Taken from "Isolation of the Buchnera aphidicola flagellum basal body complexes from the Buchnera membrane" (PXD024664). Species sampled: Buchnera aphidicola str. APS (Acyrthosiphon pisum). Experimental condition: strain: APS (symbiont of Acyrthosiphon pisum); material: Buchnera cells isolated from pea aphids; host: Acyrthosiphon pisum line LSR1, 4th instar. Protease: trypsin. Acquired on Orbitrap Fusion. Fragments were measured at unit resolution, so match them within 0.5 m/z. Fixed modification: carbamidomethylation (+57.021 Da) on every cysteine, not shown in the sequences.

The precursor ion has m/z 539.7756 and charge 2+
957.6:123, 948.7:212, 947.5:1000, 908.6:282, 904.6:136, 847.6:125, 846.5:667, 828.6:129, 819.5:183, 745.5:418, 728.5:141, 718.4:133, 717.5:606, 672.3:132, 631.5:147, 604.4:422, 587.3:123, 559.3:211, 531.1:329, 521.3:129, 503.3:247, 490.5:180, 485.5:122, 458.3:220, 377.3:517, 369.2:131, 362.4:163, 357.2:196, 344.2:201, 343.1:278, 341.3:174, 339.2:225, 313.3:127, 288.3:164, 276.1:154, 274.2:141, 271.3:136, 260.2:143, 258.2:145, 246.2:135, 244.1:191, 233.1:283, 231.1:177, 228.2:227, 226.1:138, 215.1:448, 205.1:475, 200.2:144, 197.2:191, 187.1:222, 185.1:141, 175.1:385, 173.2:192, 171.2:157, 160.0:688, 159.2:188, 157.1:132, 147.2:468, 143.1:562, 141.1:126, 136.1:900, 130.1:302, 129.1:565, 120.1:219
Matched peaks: 147.2: y1; 276.1: y2; 377.3: y3; 490.5: y4; 604.4: y5; 717.5: y6; 846.5: y7; 947.5: y8; 233.1: b2; 129.1: y1-H2O; 258.2: y2-H2O; 587.3: y5-NH3; 215.1: b2-H2O; 205.1: a2; 531.1: parent-H2O²⁺; 718.4: y6 iso1; 847.6: y7 iso1; 948.7: y8 iso1
Top candidate: MTELNITEK [0.99]
Formula: C45H79N11O17S
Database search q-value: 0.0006